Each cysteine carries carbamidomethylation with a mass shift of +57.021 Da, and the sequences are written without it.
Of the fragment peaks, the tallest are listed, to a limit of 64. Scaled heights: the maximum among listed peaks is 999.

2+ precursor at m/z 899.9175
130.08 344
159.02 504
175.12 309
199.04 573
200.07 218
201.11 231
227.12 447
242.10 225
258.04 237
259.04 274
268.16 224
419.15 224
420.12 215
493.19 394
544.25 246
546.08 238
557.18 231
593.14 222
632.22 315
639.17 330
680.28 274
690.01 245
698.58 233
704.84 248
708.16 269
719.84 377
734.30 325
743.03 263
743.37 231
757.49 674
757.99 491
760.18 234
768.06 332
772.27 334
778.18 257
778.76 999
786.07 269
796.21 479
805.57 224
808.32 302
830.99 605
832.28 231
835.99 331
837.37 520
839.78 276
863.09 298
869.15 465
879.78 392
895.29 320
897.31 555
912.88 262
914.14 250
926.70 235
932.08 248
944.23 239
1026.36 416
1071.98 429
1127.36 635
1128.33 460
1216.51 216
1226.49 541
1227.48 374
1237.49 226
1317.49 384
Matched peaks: y1 = 175.12, y4 = 493.19, y6 = 734.30, y7 = 897.31, y8 = 1026.36, y9 = 1127.36, y10 = 1226.49, b2-H2O = 199.04, y9 13C = 1128.33, y10 13C = 1227.48
First choice: ESENIVTEYLQACSR
P(correct): 90%
Modified residues: only the fixed ones | Elemental formula: C74H119N21O29S | Calculated monoisotopic mass: 1797.8203 Da | Cleavages seen: 7 of 14 | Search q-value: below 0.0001 | Protein match: histidine kinase (Tery_0203, Q119Y2) | Position in protein: 55-69 | Species: Trichodesmium erythraeum | Measured neutral mass: 1797.820 Da | Order taken from the database: E1-I5, L10-Q11, A12-S14

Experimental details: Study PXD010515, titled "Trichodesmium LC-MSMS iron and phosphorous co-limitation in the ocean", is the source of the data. Sample: Trichodesmium erythraeum IMS101. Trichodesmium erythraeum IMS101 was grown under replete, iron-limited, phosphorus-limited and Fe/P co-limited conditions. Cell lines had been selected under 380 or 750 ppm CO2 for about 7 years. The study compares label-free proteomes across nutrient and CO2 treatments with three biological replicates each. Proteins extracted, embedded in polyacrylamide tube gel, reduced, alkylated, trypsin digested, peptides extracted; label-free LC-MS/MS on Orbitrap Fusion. Experimental condition: strain: IMS101. Digestion of the proteins employed trypsin. Instrument of acquisition: Orbitrap Fusion. Fragment masses are of low resolution, good to about 0.5 m/z.